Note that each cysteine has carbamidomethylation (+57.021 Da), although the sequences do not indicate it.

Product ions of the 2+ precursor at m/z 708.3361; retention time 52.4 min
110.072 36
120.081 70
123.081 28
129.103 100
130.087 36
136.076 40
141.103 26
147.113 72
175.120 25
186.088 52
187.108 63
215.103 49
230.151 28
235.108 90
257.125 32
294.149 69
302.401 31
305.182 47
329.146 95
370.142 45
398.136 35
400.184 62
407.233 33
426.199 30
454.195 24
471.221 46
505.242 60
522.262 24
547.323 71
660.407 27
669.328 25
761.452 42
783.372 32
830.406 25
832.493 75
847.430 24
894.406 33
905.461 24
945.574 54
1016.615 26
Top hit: DFK[GG]QNFDLM[Oxidation]K
Reliability: near certain
Not ruled out: none
Modifications: a diglycine remnant of ubiquitin on K3 and oxidation on M9
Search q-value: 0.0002
Protein's organism: Homo sapiens
Measured neutral mass: 1414.658 Da
Stretches of unproven order: D1-K3
Matched peaks: 147.11 y1 +K, 294.15 y2 +M[Oxidation], 407.23 y3 +L, 522.26 y4 +D, 669.33 y5 +F, 783.37 y6 +N, 505.24 b3 +DFK[GG], 894.41 b6 +QNF, 129.10 y1-H2O, 130.09 y1-NH3, 230.15 y2-CH4SO, 847.43 y7-CH4SO, 235.11 a2, 120.08 imm. F

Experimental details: The sample material stems from Homo sapiens. Recorded for this sample: strain: U2OS; material: cells; treatment: MG132 (proteasome inhibitor); dose: 10 µM; time: 4 h; medium: DMEM with 10% fetal bovine serum; extract: diGly (K-ε-GG) antibody enrichment; fraction: pool P1. Cleavage enzyme: trypsin. Instrument used: Q Exactive. Fragmentation used: HCD.